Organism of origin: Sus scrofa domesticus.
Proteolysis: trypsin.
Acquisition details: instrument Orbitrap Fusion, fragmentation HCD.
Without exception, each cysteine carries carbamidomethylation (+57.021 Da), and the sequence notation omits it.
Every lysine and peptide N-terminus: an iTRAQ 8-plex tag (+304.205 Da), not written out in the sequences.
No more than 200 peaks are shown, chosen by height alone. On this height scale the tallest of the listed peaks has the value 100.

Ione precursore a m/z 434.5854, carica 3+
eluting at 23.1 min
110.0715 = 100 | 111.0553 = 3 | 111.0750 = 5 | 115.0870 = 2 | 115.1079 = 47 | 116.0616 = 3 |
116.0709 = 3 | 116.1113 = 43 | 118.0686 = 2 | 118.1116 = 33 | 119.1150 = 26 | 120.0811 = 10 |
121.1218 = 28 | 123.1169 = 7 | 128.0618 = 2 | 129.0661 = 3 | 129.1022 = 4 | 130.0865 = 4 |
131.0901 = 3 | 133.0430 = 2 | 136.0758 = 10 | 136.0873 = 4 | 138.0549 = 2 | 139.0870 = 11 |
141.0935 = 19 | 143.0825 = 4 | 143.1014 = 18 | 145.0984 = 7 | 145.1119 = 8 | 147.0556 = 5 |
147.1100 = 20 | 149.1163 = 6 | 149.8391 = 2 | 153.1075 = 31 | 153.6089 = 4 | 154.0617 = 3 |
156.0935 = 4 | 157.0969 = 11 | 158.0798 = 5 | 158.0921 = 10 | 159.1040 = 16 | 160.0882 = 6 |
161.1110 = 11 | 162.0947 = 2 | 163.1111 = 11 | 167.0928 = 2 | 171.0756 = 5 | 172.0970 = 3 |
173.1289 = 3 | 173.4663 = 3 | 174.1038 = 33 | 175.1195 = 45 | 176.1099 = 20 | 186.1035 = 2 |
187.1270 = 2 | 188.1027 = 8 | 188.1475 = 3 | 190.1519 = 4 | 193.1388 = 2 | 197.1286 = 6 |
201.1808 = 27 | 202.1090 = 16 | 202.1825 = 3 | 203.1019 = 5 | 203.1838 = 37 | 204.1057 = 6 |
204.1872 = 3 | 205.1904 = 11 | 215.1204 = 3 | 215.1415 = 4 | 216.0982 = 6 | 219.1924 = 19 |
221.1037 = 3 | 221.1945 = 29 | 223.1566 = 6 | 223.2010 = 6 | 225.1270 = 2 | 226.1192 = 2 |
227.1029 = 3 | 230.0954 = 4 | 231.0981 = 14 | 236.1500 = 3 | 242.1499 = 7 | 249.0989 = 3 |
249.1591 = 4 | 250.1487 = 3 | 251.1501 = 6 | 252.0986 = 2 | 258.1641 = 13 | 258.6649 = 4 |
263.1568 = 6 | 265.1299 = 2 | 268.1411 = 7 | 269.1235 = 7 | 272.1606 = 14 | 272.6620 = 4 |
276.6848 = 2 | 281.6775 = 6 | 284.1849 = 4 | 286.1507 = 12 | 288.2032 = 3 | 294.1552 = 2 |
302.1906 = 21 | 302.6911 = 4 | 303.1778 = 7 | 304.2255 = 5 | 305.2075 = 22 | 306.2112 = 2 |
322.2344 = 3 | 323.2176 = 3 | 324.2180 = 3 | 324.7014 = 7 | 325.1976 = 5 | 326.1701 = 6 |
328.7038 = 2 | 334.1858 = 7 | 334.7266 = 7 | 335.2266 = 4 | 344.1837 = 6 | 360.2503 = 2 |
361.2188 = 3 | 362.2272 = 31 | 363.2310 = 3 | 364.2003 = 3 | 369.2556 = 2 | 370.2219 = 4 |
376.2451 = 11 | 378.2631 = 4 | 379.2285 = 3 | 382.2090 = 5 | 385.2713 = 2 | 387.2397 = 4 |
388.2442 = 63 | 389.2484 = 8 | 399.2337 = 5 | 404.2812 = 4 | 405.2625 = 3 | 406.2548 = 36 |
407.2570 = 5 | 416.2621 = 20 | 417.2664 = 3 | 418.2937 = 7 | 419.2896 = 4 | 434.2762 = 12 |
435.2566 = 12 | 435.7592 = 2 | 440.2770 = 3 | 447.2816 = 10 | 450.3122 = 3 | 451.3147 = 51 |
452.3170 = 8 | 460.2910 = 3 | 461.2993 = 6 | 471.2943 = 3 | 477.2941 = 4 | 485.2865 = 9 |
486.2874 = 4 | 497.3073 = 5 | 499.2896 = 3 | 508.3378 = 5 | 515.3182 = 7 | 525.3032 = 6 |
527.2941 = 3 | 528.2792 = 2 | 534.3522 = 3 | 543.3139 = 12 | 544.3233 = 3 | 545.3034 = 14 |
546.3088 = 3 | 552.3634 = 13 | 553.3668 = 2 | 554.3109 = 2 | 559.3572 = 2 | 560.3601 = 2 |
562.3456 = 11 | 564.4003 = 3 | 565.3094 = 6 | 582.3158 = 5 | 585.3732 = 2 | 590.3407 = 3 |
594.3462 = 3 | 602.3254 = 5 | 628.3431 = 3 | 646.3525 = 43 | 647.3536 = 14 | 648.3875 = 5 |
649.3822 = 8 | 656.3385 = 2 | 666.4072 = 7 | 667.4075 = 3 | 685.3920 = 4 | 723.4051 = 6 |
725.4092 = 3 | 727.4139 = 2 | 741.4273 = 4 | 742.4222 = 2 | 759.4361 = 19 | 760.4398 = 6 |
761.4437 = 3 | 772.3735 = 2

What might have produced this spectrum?
THLTELQR
Conf.: 99%

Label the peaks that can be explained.
H immonium (110.07); H immonium isotope (111.08); reporter ion (115.11); reporter ion (116.11); reporter ion (118.11); reporter ion (119.12); reporter ion (121.12); y1-NH3 (158.09); y1 (175.12); b2-H2O++ (263.16); b2++ (272.16); b2++ isotope (272.66); y2-NH3 (286.15); y2 (303.18); internal LTE-H2O (326.17); b3++ (328.70); internal LTE (344.18); b4-H2O++ (370.22); a1 (378.26); b4++ (379.23); y3-NH3 (399.23); y3 (416.26); y3 isotope (417.27); a2 (515.32); b2-H2O (525.30); y4-H2O (527.29); y4-NH3 (528.28); b2 (543.31); y4 (545.30); y4 isotope (546.31); y5-H2O (628.34); y5 (646.35); y5 isotope (647.35); y6-H2O (741.43); y6 (759.44); y6 isotope (760.44); y6 2nd isotope (761.44)

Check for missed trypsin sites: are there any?
None.